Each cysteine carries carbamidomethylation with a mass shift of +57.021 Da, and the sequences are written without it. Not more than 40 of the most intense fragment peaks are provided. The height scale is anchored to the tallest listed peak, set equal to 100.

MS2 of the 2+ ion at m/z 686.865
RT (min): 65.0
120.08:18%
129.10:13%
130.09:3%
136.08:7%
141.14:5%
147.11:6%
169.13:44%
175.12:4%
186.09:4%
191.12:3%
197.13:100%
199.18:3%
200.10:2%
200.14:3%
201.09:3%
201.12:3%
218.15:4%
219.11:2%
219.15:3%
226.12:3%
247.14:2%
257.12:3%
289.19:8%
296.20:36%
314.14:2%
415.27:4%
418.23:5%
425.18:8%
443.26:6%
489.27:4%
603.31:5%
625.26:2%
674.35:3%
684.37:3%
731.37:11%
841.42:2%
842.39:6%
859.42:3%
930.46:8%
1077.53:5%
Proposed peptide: (+26.02)-VAVFAQGANAEAAK
Probability correct: 90%
Competing matches: none in contention
Calculated monoisotopic mass: 1371.7147 Da
Bond coverage: 11 of 13
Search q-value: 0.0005
Species: Proteus mirabilis
Measured neutral mass: 1371.715 Da
Assigned peaks: 120.08 -> F immonium, 129.10 -> y1-H2O+, 130.09 -> y1-NH3+, 147.11 -> y1+, 169.13 -> a2+, 186.09 -> int(QG), 191.12 -> int(FA-CO), 197.13 -> b2+, 200.10 -> int(AQ), 200.14 -> y2-H2O+, 201.09 -> int(AE), 201.12 -> y2-NH3+, 218.15 -> y2+, 219.11 -> int(FA), 219.15 -> int(VF-CO), 247.14 -> int(VF), 257.12 -> int(AQG), 289.19 -> y3+, 296.20 -> b3+, 314.14 -> int(GANA), 415.27 -> a4+, 418.23 -> y4+, 443.26 -> b4+, 489.27 -> y5+, 603.31 -> y6+, 674.35 -> y7+, 731.37 -> y8+, 841.42 -> y9-H2O+, 842.39 -> y9-NH3+, 930.46 -> y10+, 1077.53 -> y11+

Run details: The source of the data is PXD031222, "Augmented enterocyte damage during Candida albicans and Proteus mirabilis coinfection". Species in the dataset: Candida albicans and Proteus mirabilis HI4320. Experimental condition: strain: HI4320; medium: KBM cell culture medium; treatment: none (unconditioned medium); time: 5 h. The enzyme used for digestion was trypsin. The peptides were measured on Q Exactive HF.